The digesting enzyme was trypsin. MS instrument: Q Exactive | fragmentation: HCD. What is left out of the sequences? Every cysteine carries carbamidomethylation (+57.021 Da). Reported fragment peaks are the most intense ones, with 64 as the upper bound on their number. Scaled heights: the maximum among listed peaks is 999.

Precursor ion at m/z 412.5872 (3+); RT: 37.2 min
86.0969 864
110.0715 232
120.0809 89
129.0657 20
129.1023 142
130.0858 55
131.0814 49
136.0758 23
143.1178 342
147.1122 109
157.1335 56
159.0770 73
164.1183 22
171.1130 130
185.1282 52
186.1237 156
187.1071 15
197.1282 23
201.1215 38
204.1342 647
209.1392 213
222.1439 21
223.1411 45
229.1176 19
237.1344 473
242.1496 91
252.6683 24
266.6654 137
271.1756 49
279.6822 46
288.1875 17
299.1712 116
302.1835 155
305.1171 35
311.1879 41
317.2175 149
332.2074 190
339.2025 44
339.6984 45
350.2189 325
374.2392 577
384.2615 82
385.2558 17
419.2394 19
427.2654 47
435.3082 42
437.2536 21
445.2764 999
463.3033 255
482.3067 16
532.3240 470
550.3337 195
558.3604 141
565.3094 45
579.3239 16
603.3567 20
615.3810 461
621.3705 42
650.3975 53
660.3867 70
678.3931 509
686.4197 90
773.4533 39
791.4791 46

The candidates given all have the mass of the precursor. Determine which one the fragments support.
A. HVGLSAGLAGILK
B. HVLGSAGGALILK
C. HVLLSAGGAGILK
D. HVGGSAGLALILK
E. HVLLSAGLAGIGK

(E)

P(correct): 0.99
Peak annotations: 86.0969 is immonium L/I, 110.0715 is immonium H, 129.0657 is internal AG, 129.1023 is y1-H2O, 130.0858 is y1-NH3, 131.0814 is internal SA-CO, 143.1178 is internal GL-CO, 147.1122 is y1, 157.1335 is internal LA-CO, 159.0770 is internal SA, 171.1130 is internal GL, 185.1282 is internal LA, 186.1237 is y2-H2O, 187.1071 is y2-NH3, 201.1215 is internal LS, 204.1342 is y2, 209.1392 is a2, 223.1411 is y5++, 237.1344 is b2, 242.1496 is internal AGL, 266.6654 is b5-H2O++, 279.6822 is y6++, 299.1712 is internal GLAG, 302.1835 is b6-H2O++, 311.1879 is b6++, 317.2175 is y3, 332.2074 is b3-H2O, 339.6984 is b7++, 350.2189 is b3, 374.2392 is y4, 435.3082 is a4, 445.2764 is y5, 463.3033 is b4, 532.3240 is b5-H2O, 550.3337 is b5, 558.3604 is y6, 603.3567 is b6-H2O, 615.3810 is y7, 621.3705 is b6, 650.3975 is a7, 660.3867 is b7-H2O, 678.3931 is b7, 686.4197 is y8, 773.4533 is y9, 791.4791 is b8